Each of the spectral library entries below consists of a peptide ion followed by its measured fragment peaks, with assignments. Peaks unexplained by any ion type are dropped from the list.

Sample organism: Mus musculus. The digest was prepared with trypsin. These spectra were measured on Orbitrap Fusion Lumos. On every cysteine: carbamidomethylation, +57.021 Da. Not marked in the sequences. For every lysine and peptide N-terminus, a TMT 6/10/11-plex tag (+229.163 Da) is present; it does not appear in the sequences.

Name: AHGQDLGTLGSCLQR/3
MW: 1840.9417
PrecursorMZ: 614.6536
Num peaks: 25
175.1184 79 y1
219.6362 132 b2(2+)
230.1697 108 intact tag
248.1468 39 b3(2+)
286.1503 58 y2-NH3
287.0802 38 internal GSC-H2O
301.2067 120 b1
305.0908 39 internal GSC
361.1762 130 b5-NH3(2+)
410.2709 47 a2
426.2317 48 b6(2+)
438.2657 163 b2
576.2913 33 y4
623.3450 203 b4
663.3236 75 y5
702.3335 31 y6-H2O
720.3452 428 y6
738.3721 999 b5
833.4295 163 y7
908.4775 120 b7
934.4769 73 y8
973.4883 41 y9-H2O
991.4995 250 y9
991.5146 74 b8-H2O
1104.5809 47 y10
P(correct): 0.99

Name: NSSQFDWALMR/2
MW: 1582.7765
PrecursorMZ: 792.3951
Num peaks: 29
158.0922 57 y1-NH3
159.0915 255 Imm-W
175.1189 367 y1
230.1700 374 intact tag
258.1234 98 internal WA
289.1326 133 y2-NH3
306.1593 74 y2
316.2179 92 a1
344.2128 202 b1
371.2078 79 internal WAL
373.1503 64 internal DWA
402.2165 70 y3-NH3
403.2500 77 a2
431.2448 116 b2
490.2808 129 y4
518.2767 111 b3
618.3411 60 a4
646.3353 285 b4
659.3325 56 y5-NH3
676.3592 999 y5
891.4043 77 b6-NH3
908.4297 973 b6
938.4551 63 y7
1066.5140 92 y8
1094.5084 131 b7
1153.5439 96 y9
1165.5453 185 b8
1240.5757 142 y10
1278.6289 71 b9
P(correct): 0.99

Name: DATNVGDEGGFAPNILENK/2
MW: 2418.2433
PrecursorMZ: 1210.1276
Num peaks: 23
212.1025 227 internal PN
230.1697 999 intact tag
325.1864 239 internal PNI
345.1965 556 b1
376.2748 259 y1
388.2389 214 a2
416.2332 267 b2
490.3178 450 y2
517.2808 399 b3
603.3299 195 a4
619.3607 364 y3
631.3239 496 b4
702.3961 132 a5
730.3928 248 b5
732.4446 322 y4
885.4200 144 b7-NH3
902.4403 382 b7
1031.4845 128 b8
1056.6216 289 y7
1145.5198 148 b10
1292.5950 260 b11
1363.6246 196 b12
1671.8552 121 y14-H2O
P(correct): 0.99

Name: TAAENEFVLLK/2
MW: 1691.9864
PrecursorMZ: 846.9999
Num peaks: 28
120.0803 133 Imm-F
230.1696 999 intact tag
303.2219 237 a1
331.2169 348 b1
374.2594 133 a2
376.2749 828 y1
391.1605 107 internal NEF
402.2544 513 b2
445.2959 193 a3
473.2913 363 b3
480.3120 103 y6-H2O(2+)
489.3590 545 y2
574.3382 139 a4
602.3339 499 b4
602.4430 544 y3
688.3805 72 a5
701.5113 269 y4
716.3766 325 b5
964.4930 185 a7
977.6229 112 y6
992.4873 964 b7
1063.5632 166 a8
1091.5557 605 b8
1091.6619 200 y7
1204.6383 378 b9
1291.7429 139 y9
1317.7264 165 b10
1362.7802 124 y10
P(correct): 0.99

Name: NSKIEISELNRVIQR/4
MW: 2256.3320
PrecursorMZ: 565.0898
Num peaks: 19
175.1184 556 y1
230.1695 632 intact tag
394.7537 214 b3(2+)
416.2614 159 y3
451.2967 236 b4(2+)
515.3290 220 y4
572.3611 148 b6(2+)
581.6752 201 b11(3+)
606.8697 201 b7-H2O(2+)
615.8773 130 b7(2+)
638.7143 263 y14(3+)
652.3965 151 b13(3+)
735.4241 212 y12(2+)
736.9391 188 b9(2+)
768.4448 238 y6-NH3
898.5568 427 y7
1030.6279 999 b5
1097.6018 200 y9-NH3
1359.7865 748 b8
P(correct): 0.99